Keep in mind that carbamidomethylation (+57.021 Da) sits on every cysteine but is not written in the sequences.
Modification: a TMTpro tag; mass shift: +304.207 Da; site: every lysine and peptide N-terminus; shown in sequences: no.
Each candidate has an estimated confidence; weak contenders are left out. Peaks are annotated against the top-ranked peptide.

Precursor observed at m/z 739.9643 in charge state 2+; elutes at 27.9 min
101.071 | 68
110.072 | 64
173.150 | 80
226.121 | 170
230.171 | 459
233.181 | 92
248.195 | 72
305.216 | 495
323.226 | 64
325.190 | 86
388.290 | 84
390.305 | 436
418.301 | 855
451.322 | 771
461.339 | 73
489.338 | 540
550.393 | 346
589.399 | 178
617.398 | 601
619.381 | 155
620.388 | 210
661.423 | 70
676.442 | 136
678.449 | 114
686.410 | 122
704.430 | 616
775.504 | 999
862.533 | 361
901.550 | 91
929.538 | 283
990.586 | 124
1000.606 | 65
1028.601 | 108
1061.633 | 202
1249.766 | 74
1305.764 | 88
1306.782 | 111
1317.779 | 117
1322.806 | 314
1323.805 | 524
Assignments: [(451.322, "y1+"), (550.393, "y2+"), (678.449, "y3+"), (775.504, "y4+"), (862.533, "y5+"), (990.586, "y6+"), (1061.633, "y7+"), (418.301, "b1+"), (489.338, "b2+"), (617.398, "b3+"), (704.430, "b4+"), (929.538, "b6+"), (1028.601, "b7+"), (661.423, "y3-NH3+"), (390.305, "a1+"), (461.339, "a2+"), (589.399, "a3+"), (901.550, "a6+"), (226.121, "internal-PQ"), (325.190, "internal-PQV"), (101.071, "immonium Q"), (305.216, "intact tag")]
Peptide: LAQSPQVK
How sure: almost certain
PTMs: only the fixed ones
Elemental formula: C54[13C]14H117N13[15N]4O18
Intensity explained: 73%
Backbone bonds with an ion: 7 of 7
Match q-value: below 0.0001
Source protein: Trifunctional purine biosynthetic protein adenosine-3 (Gart, Q64737)
Taxon: Mus musculus
Residues the ladder does not order: none

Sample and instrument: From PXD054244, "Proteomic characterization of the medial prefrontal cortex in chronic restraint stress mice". The sample was sourced from Mus musculus. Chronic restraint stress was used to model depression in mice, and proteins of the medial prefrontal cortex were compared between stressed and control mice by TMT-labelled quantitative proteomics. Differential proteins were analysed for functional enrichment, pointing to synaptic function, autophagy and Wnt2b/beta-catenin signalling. Sample conditions: material: medial prefrontal cortex. Digestion protease: trypsin. Source instrument: Orbitrap Fusion Lumos.